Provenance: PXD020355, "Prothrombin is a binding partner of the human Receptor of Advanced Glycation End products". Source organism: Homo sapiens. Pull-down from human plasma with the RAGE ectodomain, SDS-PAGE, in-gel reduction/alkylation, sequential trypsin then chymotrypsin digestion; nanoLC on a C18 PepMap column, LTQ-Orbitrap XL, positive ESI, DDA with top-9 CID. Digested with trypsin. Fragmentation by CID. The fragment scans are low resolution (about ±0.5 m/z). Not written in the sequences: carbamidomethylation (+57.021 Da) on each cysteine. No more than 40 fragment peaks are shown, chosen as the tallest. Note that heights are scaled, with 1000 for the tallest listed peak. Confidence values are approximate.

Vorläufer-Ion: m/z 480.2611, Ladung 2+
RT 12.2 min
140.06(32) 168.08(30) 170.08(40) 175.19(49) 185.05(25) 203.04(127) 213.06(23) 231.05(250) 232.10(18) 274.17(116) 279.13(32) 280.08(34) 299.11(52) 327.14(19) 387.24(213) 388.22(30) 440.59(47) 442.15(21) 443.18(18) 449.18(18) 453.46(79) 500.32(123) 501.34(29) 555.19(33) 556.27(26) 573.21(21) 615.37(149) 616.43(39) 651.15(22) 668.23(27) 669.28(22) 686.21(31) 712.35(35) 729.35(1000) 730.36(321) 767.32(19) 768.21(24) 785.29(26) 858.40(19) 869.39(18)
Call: TENDLLVR (very high, 99%)
Modified residues: none
Chemical formula: C40H70N12O15
Calculated mass: 958.5084 Da
Error: -0.7 ppm
Cleavages seen: 7 of 7
Neutral mass: 958.508 Da
Order taken from the database: none
Annotation:
| m/z | ion |
|---|---|
| 175.19 | y1 |
| 274.17 | y2 |
| 387.24 | y3 |
| 500.32 | y4 |
| 615.37 | y5 |
| 729.35 | y6 |
| 858.40 | y7 |
| 231.05 | b2 |
| 573.21 | b5 |
| 686.21 | b6 |
| 785.29 | b7 |
| 712.35 | y6-NH3 |
| 213.06 | b2-H2O |
| 327.14 | b3-H2O |
| 442.15 | b4-H2O |
| 555.19 | b5-H2O |
| 668.23 | b6-H2O |
| 767.32 | b7-H2O |
| 203.04 | a2 |
| 388.22 | y3 M+1 |
| 501.34 | y4 M+1 |
| 616.43 | y5 M+1 |
| 730.36 | y6 M+1 |